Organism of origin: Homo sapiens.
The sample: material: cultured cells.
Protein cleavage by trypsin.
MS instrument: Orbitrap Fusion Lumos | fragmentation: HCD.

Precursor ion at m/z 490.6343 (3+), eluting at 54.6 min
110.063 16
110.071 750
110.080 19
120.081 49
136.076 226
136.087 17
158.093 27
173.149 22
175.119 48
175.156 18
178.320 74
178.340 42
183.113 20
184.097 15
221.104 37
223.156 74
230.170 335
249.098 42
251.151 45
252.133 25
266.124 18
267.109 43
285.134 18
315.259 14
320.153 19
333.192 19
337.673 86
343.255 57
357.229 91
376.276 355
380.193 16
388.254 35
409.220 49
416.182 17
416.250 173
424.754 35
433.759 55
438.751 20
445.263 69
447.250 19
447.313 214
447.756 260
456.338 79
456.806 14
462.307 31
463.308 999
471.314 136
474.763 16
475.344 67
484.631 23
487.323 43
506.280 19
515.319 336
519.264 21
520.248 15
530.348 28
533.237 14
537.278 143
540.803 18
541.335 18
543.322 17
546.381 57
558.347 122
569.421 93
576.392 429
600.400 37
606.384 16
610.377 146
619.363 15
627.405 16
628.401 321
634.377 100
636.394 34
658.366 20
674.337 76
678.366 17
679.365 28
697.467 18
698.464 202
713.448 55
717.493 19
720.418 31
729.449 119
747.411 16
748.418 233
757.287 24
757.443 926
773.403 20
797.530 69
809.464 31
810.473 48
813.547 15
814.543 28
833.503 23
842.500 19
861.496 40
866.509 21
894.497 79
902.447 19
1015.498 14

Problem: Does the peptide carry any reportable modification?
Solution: Yes, specifically a TMT 6/10/11-plex tag on the N-terminus and a TMT 6/10/11-plex tag on K8.

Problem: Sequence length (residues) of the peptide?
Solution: Peptide length = 8 residues.

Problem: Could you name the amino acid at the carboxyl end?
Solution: Lysine (K)

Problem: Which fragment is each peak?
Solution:
y1: 376.276
y2: 463.308
y3: 576.392
y4: 713.448
y4++: 357.229
y5: 842.500
b1: 416.250
b2: 515.319
b3: 628.401
b4: 757.443
b5: 894.497
b5++: 447.756
b5-H2O++: 438.751
a1: 388.254
a2: 487.323
a4: 729.449
a5: 866.509
prec-H2O+++: 484.631
int. HI-CO: 223.156
int. EH-H2O: 249.098
int. HI: 251.151
int. EH: 267.109
int. LEH: 380.193
imm H: 110.071
whole tag: 230.170

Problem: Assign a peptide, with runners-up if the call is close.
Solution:
- [+229.1629]-WVLEHISK[+229.1629]	firm, 99%
Probable co-eluting peptide: [+229.1629]-LILEVHQFSR, charge 3, m/z 490.96; its peaks: y1 175.119, y3 409.220, b2 456.338, y4 537.278, b3 569.421, y5 674.337, b4 698.464, y6 773.403, b5 797.530, y7 902.447